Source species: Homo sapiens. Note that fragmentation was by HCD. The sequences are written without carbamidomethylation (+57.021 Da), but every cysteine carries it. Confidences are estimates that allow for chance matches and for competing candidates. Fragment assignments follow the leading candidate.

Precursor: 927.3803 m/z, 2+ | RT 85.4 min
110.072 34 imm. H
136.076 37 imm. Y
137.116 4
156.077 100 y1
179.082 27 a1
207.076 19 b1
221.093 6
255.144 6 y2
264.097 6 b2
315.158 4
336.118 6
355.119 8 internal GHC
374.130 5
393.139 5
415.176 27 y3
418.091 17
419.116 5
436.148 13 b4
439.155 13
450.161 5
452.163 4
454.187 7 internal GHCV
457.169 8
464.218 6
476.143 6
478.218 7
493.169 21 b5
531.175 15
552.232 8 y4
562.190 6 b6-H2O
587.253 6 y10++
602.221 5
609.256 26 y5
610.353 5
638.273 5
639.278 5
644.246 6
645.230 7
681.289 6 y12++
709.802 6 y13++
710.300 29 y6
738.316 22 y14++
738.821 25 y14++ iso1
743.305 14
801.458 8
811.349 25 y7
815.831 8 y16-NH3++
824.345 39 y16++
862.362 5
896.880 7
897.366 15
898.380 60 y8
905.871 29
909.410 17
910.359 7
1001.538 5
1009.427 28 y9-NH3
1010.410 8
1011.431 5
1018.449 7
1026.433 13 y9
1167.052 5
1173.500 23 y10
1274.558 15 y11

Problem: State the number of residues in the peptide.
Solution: Peptide length = 17 residues.

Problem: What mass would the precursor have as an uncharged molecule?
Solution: By the relation M = (m/z − 1.00728) × 2, M is 1852.746 Da.

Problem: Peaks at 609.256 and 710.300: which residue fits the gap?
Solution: With a residue mass of 101.048, threonine (T) matches the gap of 101.044.

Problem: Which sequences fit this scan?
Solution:
#1 (+43.01)-YGDGGSTFQSTTGHCVH: very strong

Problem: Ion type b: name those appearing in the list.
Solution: b1, b2, b4 and b5.